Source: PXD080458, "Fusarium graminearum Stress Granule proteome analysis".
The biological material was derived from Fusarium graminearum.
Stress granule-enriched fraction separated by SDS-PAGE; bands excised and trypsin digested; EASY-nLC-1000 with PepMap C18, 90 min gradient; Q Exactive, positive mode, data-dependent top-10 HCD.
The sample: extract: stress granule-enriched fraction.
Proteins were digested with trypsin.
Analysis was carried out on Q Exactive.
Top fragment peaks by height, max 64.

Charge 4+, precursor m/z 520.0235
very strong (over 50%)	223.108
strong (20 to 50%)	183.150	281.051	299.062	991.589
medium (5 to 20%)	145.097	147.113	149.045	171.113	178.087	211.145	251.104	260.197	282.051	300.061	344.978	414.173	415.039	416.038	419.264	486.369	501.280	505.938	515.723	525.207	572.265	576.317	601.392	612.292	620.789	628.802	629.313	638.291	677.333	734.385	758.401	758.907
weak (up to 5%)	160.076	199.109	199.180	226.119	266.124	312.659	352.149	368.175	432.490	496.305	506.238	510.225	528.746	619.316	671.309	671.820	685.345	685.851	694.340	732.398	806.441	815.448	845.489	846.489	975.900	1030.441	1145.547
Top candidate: SYTPISGDHQPGHVDLLIK
Confidence: 99%
Mods: none | Formula: C93H145N25O29 | Mass error: +0.4 ppm | Bond coverage: 9 of 18 | Protein match: NADH-cytochrome b5 reductase (FUG_LOCUS245042, A0A2H3FXS3) | Organism: Gibberella zeae
Peak annotations: 223.108 = a2+, 991.589 = y9+, 758.907 = y14++ iso1, 251.104 = b2+, 620.789 = b12++, 147.113 = y1+, 758.401 = y14++, 486.369 = y4+, 505.938 = y14+++, 260.197 = y2+, 601.392 = y5+, 419.264 = y7++, 506.238 = internal PGHVD, 496.305 = y9++, 352.149 = b3+, 806.441 = y15-NH3++